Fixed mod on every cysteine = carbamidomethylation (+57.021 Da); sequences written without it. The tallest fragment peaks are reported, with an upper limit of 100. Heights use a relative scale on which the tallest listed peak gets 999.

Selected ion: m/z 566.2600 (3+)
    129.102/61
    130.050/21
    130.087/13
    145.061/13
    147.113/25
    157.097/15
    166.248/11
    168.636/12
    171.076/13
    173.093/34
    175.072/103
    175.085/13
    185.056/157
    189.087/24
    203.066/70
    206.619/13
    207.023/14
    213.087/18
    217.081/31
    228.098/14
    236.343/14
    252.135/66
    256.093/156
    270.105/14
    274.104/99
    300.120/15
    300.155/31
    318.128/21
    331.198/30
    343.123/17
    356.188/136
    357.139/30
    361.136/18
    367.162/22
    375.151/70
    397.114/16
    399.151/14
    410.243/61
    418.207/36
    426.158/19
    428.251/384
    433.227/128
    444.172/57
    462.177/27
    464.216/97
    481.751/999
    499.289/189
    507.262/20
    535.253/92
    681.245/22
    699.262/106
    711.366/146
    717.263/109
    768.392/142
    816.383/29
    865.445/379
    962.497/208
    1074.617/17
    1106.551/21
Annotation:
m/z 147.113: y1
m/z 331.198: y3
m/z 428.251: y4
m/z 499.289: y5
m/z 711.366: y7
m/z 356.188: y7++
m/z 768.392: y8
m/z 865.445: y9
m/z 433.227: y9++
m/z 962.497: y10
m/z 481.751: y10++
m/z 1106.551: y12
m/z 203.066: b2
m/z 274.104: b3
m/z 375.151: b4
m/z 129.102: y1-H2O
m/z 130.087: y1-NH3
m/z 157.097: y3-H2O++
m/z 410.243: y4-H2O
m/z 185.056: b2-H2O
m/z 256.093: b3-H2O
m/z 357.139: b4-H2O
m/z 444.172: b5-H2O
m/z 175.072: a2
m/z 145.061: internal-GS
m/z 171.076: internal-TS-H2O
m/z 173.093: internal-AT
m/z 189.087: internal-TS
m/z 213.087: internal-PD
m/z 217.081: internal-SE
m/z 252.135: internal-PPG
m/z 300.120: internal-TSE-H2O
m/z 318.128: internal-TSE
m/z 361.136: internal-SEGS
m/z 367.162: internal-PGPD
m/z 464.216: internal-PPGPD
m/z 535.253: internal-PPGPDA
Putative IDs:
  DSATSEGSPPGPDAPPSK 0.99
Mods: none; Molecular formula: C70H109N19O30; Calculated monoisotopic mass: 1695.7588 Da; Protein match: Regulator of G-protein signaling 3 (RGS3, P49796); Residues: 745-762; Stretches of unproven order: D1-S2, S5-E6, G7-S8, P12-D13, P16-S17

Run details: The biological material was derived from Homo sapiens. enzyme=trypsin. Fragmented using HCD.